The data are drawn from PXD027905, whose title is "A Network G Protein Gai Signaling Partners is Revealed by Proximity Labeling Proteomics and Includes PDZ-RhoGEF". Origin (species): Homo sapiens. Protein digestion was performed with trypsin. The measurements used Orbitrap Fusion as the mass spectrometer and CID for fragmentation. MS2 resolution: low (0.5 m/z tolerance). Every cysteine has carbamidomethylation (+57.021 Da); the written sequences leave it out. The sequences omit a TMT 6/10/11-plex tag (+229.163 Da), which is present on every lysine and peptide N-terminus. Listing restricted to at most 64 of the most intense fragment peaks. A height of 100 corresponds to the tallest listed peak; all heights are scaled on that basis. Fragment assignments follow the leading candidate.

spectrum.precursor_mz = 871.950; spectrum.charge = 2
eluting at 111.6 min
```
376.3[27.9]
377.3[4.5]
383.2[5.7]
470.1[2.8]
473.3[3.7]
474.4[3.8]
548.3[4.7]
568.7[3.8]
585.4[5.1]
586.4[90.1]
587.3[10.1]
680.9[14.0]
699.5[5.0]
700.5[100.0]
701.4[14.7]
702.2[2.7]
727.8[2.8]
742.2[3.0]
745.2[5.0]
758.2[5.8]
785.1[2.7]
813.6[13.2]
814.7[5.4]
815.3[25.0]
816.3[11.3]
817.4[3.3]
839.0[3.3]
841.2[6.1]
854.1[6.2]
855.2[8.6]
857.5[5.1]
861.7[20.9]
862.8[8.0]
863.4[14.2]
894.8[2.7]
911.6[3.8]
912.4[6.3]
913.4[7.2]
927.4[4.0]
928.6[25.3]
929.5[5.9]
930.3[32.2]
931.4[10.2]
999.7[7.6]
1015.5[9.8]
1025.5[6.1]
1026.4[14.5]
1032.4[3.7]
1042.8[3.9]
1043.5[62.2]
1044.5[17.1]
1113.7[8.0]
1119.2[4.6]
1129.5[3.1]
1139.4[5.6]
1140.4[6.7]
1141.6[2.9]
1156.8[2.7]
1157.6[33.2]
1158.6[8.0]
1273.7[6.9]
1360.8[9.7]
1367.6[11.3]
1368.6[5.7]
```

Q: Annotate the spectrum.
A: 586.4: y6 | 700.5: y7 +N | 928.6: y9 +NN | 815.3: b5 | 1043.5: b7 +NN | 1157.6: b8 +N | 912.4: b6-NH3 | 1026.4: b7-NH3 | 1015.5: a7 | 587.3: y6 M+1 | 816.3: b5 M+1 | 1044.5: b7 M+1 | 1158.6: b8 M+1

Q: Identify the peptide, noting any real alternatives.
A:
  MSNRPNNNPGGSLR (secure)

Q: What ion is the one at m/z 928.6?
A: Ion y9 is the peak at m/z 928.6: the last 9 residues (NNNPGGSLR), charge 1+.